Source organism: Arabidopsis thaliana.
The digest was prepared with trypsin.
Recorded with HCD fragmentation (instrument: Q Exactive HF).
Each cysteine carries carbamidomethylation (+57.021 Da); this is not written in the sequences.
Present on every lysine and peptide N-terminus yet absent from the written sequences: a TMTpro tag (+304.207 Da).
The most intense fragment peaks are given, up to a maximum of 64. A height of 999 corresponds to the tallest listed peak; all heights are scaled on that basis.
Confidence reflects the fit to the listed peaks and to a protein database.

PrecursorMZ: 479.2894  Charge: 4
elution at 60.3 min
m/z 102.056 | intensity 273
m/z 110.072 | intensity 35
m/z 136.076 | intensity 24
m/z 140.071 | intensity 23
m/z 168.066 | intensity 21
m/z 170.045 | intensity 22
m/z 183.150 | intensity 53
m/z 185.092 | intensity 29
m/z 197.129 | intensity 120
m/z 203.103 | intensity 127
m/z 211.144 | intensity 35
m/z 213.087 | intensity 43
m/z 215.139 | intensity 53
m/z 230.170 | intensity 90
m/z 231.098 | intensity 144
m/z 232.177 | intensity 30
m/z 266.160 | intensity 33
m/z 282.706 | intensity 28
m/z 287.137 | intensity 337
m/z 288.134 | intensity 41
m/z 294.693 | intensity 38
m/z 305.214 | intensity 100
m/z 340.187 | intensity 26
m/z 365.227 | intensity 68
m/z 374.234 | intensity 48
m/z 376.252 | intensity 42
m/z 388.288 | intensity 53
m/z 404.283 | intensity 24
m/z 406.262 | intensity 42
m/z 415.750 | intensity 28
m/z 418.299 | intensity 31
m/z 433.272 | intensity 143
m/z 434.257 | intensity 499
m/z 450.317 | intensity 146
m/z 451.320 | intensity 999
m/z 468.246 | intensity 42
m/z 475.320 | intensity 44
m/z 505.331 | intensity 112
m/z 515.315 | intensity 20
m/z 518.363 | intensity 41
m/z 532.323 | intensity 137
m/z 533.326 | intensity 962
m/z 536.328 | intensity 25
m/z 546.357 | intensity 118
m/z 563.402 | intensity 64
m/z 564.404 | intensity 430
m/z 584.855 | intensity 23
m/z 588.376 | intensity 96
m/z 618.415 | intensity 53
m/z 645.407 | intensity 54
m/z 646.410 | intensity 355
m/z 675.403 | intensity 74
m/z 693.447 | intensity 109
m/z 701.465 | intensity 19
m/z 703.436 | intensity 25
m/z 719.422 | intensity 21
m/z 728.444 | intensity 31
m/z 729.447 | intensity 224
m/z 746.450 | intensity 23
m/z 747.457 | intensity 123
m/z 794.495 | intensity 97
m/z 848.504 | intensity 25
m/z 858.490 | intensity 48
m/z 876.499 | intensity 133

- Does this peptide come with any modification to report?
  None.

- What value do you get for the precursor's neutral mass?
  In daltons, 1913.128, from (m/z − 1.00728) × 4.

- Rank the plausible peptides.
  AGLEAPLEQIHK
Chance of being right: 99%

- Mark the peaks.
  imm. E: 102.056
imm. H: 110.072
y2^2: 294.693
tag ion: 305.214
internal PLE: 340.187
b1: 376.252
b2: 433.272
y1: 451.320
internal PLEQ: 468.246
a3: 518.363
y6^2: 536.328
b3: 546.357
y7^2: 584.855
y2: 588.376
b4: 675.403
y3: 701.465

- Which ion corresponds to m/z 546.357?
  m/z 546.357 is due to b3, that is, the first 3 residues (AGL), charge 1+.

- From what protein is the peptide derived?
  Small ribosomal subunit protein uS10y (RPS20B, Q9STY6), residues 11 to 22.

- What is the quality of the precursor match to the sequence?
  m/z (calc) = 479.2881; error = +2.8 ppm.